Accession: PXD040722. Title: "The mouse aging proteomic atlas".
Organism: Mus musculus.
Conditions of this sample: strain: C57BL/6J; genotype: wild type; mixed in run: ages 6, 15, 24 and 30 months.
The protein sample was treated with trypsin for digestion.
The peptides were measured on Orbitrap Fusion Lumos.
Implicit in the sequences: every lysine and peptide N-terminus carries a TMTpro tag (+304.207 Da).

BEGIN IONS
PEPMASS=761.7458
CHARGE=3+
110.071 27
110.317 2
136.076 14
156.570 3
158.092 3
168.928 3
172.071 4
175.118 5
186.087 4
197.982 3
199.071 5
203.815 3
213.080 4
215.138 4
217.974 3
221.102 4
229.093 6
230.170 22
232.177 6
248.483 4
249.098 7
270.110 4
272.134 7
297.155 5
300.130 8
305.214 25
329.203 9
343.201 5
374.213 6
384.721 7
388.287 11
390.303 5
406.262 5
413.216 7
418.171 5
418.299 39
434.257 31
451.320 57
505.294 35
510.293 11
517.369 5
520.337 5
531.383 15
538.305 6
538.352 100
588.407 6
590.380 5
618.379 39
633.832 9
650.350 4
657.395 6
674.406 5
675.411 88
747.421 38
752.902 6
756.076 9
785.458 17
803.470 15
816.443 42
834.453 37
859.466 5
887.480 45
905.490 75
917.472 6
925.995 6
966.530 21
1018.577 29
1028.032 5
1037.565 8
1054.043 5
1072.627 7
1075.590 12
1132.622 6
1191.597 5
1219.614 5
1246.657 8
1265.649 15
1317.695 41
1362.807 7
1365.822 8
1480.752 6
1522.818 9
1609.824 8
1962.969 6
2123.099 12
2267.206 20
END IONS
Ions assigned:
110.071  imm. H
136.076  imm. Y
158.092  internal NA-CO
172.071  internal GN
186.087  internal NA
229.093  internal GGN
300.130  internal GGNA
305.214  whole tag
329.203  y3-H2O²⁺
406.262  a1
434.257  b1
451.320  y1
505.294  b2
520.337  y2-H2O
538.352  y2
590.380  a3
618.379  b3
657.395  y3-H2O
675.411  y3
747.421  b4
756.076  prec-NH3³⁺
785.458  y4-H2O
803.470  y4
816.443  b5-H2O
834.453  b5
887.480  b6-H2O
905.490  b6
966.530  y5
1018.577  b7
1037.565  y6
1075.590  b8
1132.622  b9
1191.597  y8-NH3
1246.657  b10
1265.649  y9
1317.695  b11
1480.752  b12
Candidate peptides:
  EAIESAIGGNAYQHSK: 99%
Mods: only the fixed ones
Elemental formula: C87[13C]14H161N23[15N]4O32
Theoretical neutral mass: 2282.2152 Da
Matched intensity: 72%
Cleavages seen: 15 of 15
Observed mass: 2282.216 Da